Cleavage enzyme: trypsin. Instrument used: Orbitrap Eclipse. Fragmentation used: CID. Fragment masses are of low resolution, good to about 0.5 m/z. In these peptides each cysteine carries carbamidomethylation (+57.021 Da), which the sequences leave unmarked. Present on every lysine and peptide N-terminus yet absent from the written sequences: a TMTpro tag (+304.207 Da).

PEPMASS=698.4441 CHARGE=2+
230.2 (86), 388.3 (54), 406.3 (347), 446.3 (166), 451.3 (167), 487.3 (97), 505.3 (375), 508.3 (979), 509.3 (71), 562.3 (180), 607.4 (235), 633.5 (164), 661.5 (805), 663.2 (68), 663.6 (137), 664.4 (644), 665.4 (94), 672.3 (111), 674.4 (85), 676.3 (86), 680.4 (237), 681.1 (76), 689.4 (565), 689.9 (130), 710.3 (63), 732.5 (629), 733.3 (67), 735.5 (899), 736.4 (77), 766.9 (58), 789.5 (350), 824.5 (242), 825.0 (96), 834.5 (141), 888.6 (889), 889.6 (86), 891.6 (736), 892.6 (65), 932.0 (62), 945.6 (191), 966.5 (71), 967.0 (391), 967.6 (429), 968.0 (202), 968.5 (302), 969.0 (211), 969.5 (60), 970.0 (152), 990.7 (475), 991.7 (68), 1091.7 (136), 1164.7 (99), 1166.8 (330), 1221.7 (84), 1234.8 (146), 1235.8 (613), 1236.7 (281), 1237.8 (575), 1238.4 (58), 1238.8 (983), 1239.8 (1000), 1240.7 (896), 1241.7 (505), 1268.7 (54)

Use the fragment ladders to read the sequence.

The 2+ precursor at m/z 698.4441 corresponds to a neutral mass of 1394.874 Da.

y ladder (C-terminus first), start = water + proton (19.018):
y1 451.3: +432.3 = K(+304.21)
y2 508.3: +57.0 = G
y3 607.4: +99.1 = V
y4 664.4: +57.0 = G
y5 735.5: +71.1 = A
y6 834.5: +99.0 = V
y7 891.6: +57.1 = G
y8 990.7: +99.1 = V
From the final y ion to the whole peptide (MH+): 405.2 = T with the terminal +304.21

b series (read from the N-terminus; start 1.007, a proton):
b1 406.3: +405.3 = T with the terminal +304.21
b2 505.3: +99.0 = V
b3 562.3: +57.0 = G
b4 661.5: +99.2 = V
b5 732.5: +71.0 = A
b6 789.5: +57.0 = G
b7 888.6: +99.1 = V
b8 945.6: +57.0 = G
Delta (MH+ - H2O - last b): 432.3 = K(+304.21)

The peptide assignment is TVGVAGVGK, for which the calculated mass is 1394.874 Da.

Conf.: 0.99
Ions assigned:
b1	406.3
y7++	446.3
y1	451.3
b2-H2O	487.3
b2	505.3
y2	508.3
y2 13C	509.3
b3	562.3
y3	607.4
a4	633.5
b4	661.5
y4	664.4
y4 13C	665.4
prec-H2O++	689.4
b5	732.5
b5 13C	733.3
y5	735.5
y5 13C	736.4
b6	789.5
y6	834.5
b7	888.6
b7 13C	889.6
y7	891.6
y7 13C	892.6
b8	945.6
y8	990.7
y8 13C	991.7